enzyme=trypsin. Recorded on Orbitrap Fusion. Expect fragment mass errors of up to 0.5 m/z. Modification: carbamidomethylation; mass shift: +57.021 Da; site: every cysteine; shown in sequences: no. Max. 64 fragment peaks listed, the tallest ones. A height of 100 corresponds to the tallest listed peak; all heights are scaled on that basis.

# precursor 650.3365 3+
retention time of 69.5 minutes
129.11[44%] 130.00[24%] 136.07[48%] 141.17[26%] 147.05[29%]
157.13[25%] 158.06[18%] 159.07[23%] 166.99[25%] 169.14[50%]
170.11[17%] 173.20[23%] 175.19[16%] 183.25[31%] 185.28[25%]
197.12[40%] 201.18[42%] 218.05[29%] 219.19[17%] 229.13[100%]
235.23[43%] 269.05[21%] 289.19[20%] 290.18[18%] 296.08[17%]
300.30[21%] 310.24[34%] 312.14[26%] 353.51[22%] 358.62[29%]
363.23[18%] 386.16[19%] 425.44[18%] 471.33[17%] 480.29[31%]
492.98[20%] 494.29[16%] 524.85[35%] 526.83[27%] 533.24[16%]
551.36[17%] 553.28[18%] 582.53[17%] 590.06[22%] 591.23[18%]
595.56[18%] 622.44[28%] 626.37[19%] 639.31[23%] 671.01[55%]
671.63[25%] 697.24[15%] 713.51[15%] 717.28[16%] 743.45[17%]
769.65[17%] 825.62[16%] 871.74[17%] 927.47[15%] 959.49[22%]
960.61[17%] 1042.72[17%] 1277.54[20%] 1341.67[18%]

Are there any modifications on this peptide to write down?
Yes. Mods: oxidation on M9.

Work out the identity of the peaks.
y1 +K at 147.05, y2 +A at 218.05, y3 +A at 289.19, y7^2+ at 358.62, y9 +GW at 959.49, y9^2+ at 480.29, y11^2+ +HM[Oxidation] at 622.44, y12^2+ +P at 671.01, y15^2+ +PVI at 825.62, b2 +LD at 229.13, b3 +A at 300.30, y1-H2O at 129.11, y4-H2O at 386.16, y9-H2O^2+ at 471.33, a2 at 201.18, imm. W at 159.07, y9 13C at 960.61

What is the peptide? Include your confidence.
1. LDAPVIPHM[Oxidation]GWNVVDAAK [confident, 99%]

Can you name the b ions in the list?
b2 and b3.

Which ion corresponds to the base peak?
That's b2 at m/z 229.13, in other words the first 2 residues (LD), charge 1+.

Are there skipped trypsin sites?
The peptide contains none.

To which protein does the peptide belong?
Imidazole glycerol phosphate synthase subunit HisH (hisH, I7FDK3), residues 112 to 129.